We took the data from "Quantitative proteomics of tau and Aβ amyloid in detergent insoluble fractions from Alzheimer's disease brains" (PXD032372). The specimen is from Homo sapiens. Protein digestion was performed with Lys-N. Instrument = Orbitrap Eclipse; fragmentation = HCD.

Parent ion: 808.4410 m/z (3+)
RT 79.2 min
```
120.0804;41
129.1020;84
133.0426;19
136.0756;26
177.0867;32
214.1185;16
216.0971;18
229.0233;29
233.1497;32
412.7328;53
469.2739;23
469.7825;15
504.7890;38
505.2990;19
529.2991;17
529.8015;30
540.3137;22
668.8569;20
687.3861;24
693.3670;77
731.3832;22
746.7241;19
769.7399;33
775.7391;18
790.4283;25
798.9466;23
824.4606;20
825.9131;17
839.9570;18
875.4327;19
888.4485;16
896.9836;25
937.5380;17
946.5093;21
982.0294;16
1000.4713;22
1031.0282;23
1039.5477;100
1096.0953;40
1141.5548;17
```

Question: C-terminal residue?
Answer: T, that is, threonine.

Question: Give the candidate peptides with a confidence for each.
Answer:
1. KSGLTSLHLAAQEDKVNVADILT 99%

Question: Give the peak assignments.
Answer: 214.1185 int(VN), 233.1497 y2, 412.7328 b8++, 469.2739 b9++, 504.7890 b10++, 540.3137 b11++, 668.8569 b13++, 790.4283 b15++, 824.4606 b8, 839.9570 b16++, 896.9836 b17++, 937.5380 b9, 946.5093 b18++, 982.0294 b19++, 1031.0282 b20-NH3++, 1039.5477 b20++, 1096.0953 b21++